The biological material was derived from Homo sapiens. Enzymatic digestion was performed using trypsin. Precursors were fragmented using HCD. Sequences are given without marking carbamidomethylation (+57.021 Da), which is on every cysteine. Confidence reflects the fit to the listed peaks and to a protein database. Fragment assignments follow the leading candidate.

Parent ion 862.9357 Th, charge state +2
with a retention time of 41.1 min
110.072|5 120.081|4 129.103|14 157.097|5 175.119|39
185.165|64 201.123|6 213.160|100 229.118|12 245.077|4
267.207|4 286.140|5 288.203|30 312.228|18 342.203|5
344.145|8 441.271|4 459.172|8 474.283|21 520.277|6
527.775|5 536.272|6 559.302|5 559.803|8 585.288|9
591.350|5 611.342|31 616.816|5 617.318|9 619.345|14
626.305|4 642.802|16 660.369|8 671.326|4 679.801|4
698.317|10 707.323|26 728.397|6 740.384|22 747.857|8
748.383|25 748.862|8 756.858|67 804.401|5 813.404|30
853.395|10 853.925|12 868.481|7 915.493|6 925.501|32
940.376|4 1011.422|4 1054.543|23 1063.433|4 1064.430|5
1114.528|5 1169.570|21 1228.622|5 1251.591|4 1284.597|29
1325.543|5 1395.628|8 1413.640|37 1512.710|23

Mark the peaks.
110.072 immonium H; 175.119 y1; 185.165 a2; 201.123 VE-CO internal; 213.160 b2; 229.118 VE internal; 245.077 ED internal; 288.203 y2; 312.228 b3; 342.203 LVE internal; 344.145 VED internal; 441.271 b4; 459.172 VEDD internal; 474.283 y3; 527.775 y8 2+; 585.288 y9 2+; 611.342 y4; 642.802 y10 2+; 671.326 b6; 698.317 y11-H2O 2+; 707.323 y11 2+; 740.384 y5; 747.857 y12-H2O 2+; 756.858 y12 2+; 804.401 y13-H2O 2+; 813.404 y13 2+; 853.925 precursor-H2O 2+; 868.481 y6; 925.501 y7; 1054.543 y8; 1114.528 b10; 1169.570 y9; 1251.591 b11; 1284.597 y10; 1395.628 y11-H2O; 1413.640 y11; 1512.710 y12

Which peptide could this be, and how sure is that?
VLVEDDEGKEHWIR [0.99]

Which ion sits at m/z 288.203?
For m/z 288.203, the assignment is y2: the last 2 residues (IR), charge 1+.

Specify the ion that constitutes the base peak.
The identity of the m/z 213.160 peak is b2: the first 2 residues (VL), charge 1+.

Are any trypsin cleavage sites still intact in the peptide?
The count is 1, after K9.